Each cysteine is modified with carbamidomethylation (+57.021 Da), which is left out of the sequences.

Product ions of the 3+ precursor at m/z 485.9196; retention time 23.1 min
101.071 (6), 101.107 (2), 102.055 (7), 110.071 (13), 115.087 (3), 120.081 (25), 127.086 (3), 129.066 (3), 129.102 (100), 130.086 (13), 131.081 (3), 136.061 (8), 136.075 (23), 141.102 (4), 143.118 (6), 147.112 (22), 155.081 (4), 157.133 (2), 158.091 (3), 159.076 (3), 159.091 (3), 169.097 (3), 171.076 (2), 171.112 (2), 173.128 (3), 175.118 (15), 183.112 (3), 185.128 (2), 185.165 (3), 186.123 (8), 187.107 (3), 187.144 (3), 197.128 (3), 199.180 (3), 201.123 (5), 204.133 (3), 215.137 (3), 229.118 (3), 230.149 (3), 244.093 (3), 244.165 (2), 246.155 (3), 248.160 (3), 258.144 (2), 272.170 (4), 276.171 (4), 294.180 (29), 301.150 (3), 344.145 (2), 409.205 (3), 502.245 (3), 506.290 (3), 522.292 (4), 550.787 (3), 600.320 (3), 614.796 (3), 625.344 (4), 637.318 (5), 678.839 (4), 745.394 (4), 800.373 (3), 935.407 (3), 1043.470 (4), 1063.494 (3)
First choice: VKGKDQYDLDFK (confident)
Modified residues: none
Formula: C66H102N16O21
Calculated monoisotopic mass: 1454.7405 Da
Share of listed intensity explained: 59%
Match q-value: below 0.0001
Measured neutral mass: 1454.737 Da
Labelled peaks:
m/z 101.071: Imm-Q
m/z 101.107: Imm-K
m/z 120.081: Imm-F
m/z 129.102: y1-H2O
m/z 130.086: y1-NH3
m/z 136.075: Imm-Y
m/z 147.112: y1
m/z 276.171: y2-H2O
m/z 294.180: y2
m/z 301.150: internal-GKD
m/z 344.145: internal-DLD
m/z 409.205: y3
m/z 522.292: y4
m/z 614.796: y10++
m/z 637.318: y5
m/z 678.839: y11++
m/z 800.373: y6
m/z 1043.470: y8

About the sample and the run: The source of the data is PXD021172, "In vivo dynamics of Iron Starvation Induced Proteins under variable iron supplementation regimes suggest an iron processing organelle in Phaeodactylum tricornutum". The sample was sourced from Phaeodactylum tricornutum. Sample details: material: cells. Cleaved with trypsin. Acquisition was done on Q Exactive Plus.